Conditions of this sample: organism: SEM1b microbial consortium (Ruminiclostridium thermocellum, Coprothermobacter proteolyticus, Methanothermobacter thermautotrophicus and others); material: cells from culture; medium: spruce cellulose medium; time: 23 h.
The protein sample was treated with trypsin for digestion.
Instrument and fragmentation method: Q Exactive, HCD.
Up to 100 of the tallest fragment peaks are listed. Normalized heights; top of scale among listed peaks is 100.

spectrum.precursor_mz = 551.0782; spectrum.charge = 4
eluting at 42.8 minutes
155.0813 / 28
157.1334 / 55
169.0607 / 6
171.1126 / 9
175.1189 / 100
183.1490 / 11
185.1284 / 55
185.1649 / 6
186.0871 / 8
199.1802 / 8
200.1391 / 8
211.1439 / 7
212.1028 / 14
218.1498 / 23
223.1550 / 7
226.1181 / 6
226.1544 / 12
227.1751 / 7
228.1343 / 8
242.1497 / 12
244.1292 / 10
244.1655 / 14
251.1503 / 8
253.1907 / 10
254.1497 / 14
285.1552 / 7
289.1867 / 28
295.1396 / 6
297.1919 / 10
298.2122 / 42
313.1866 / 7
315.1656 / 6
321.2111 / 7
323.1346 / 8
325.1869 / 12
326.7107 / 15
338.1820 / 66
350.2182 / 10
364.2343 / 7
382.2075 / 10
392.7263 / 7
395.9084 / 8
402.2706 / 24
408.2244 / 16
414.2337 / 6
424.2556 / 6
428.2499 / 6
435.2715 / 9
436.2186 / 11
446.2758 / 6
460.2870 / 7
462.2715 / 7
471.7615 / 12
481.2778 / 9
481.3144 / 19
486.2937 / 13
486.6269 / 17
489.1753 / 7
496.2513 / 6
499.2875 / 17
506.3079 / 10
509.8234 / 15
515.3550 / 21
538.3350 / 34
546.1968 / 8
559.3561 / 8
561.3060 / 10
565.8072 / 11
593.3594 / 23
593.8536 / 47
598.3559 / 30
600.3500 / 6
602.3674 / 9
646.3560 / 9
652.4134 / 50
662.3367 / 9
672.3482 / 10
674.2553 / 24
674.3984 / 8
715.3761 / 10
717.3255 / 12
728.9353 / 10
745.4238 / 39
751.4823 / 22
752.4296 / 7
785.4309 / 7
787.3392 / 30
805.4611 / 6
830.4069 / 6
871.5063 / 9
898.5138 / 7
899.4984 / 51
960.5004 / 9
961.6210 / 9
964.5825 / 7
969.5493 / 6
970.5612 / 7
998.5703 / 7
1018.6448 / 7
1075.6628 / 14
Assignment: AIDKAVFPGVQGGPLVHIIAAK, confident, 99%
Chemical formula: C103H169N27O26 | Precursor mass error: +4.8 ppm | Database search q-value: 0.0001 | Taxon: Coprothermobacter proteolyticus | Neutral mass: 2200.284 Da | Order not shown by the fragments: A1-I2, D3-K4, P8-G9, P14-L15, A21-K22
Peak labels: internal-PG = 155.0813, a(2) = 157.1334, internal-AV = 171.1126, internal-PL-CO = 183.1490, b(2) = 185.1284, internal-QG = 186.0871, internal-II-CO = 199.1802, y(2)-H2O = 200.1391, internal-PL = 211.1439, internal-GGP = 212.1028, y(2) = 218.1498, internal-HI-CO = 223.1550, internal-II = 227.1751, internal-VQ = 228.1343, internal-DK = 244.1292, internal-HI = 251.1503, internal-PGV = 254.1497, internal-GVQ = 285.1552, y(3) = 289.1867, internal-IIA = 298.2122, internal-DKA = 315.1656, y(9)+++ = 321.2111, internal-GGPL = 325.1869, y(6)++ = 326.7107, internal-LVH = 350.2182, internal-HII = 364.2343, internal-PGVQ = 382.2075, y(4) = 402.2706, internal-DKAV = 414.2337, b(4) = 428.2499, internal-HIIA = 435.2715, internal-KAVF = 446.2758, b(5)-H2O = 481.2778, y(9)++ = 481.3144, y(15)+++ = 486.2937, y(15)+++ isotope = 486.6269, internal-PGVQGG = 496.2513, b(5) = 499.2875, y(10)++ = 509.8234, y(5) = 515.3550, y(11)++ = 538.3350, y(12)-NH3++ = 593.8536, b(6) = 598.3559, y(12)++ = 602.3674, y(6) = 652.4134, y(15)++ = 728.9353, b(7) = 745.4238, y(7) = 751.4823, a(9) = 871.5063, b(9) = 899.4984, y(9) = 961.6210, b(10) = 998.5703, y(10) = 1018.6448, y(11) = 1075.6628